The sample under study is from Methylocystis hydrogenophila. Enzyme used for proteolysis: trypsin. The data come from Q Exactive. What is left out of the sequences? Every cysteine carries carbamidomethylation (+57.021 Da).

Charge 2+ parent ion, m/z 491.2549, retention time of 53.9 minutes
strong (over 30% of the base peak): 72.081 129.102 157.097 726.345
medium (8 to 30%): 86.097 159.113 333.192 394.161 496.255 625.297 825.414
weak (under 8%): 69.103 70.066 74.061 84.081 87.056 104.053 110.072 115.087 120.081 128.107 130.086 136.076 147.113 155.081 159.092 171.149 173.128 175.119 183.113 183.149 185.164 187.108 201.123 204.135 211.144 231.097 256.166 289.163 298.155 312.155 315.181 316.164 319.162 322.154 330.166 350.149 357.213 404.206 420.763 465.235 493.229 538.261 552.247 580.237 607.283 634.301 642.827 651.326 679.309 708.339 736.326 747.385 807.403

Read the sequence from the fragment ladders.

The precursor is at m/z 491.2549, its charge is 2+, and its neutral mass is 980.495 Da.

y ladder, starting at 19.018 for water plus a proton, read from the C-terminus:
y1 147.113: +128.095 = K
y2 333.192: +186.079 = W
y3 496.255: +163.063 = Y
y4 625.297: +129.042 = E
y5 726.345: +101.048 = T
y6 825.414: +99.069 = V
Mass difference, last y ion to MH+: 156.09 = possibly R, or G + V

b series, read from the N-terminus, starting from a proton (1.007):
b ion 157.097: +156.090 = possibly R, or G + V
b ion 256.166: +99.069 = V
b ion 357.213: +101.047 = T

What the steps support is [156.090 Da]VTEYWK; they leave the rest open.

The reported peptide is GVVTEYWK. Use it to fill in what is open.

156.090 Da is GV, whose residues add up to 156.090.
Peptide mass: 980.497 Da (calculated).

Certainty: 0.99
Matched peaks: 129.102: a2 | 72.081: V immonium | 726.345: y5 | 157.097: b2 | 825.414: y6 | 333.192: y2 | 625.297: y4 | 496.255: y3 | 394.161: int TEY | 147.113: y1 | 201.123: int VT | 159.092: W immonium | 173.128: int VT-CO | 84.081: K-NH3 immonium | 231.097: int TE | 256.166: b3 | 136.076: Y immonium | 330.166: int VTE | 350.149: int YW | 312.155: int VTE-H2O | 130.086: y1-NH3 | 807.403: y6-H2O | 493.229: int VTEY | 183.113: int VT-H2O | 322.154: int YW-CO | 74.061: T immonium | 607.283: y4-H2O | 580.237: int TEYW | 404.206: y6-H2O^2+ | 316.164: y2-NH3 | 315.181: y2-H2O | 708.339: y5-H2O | 357.213: b4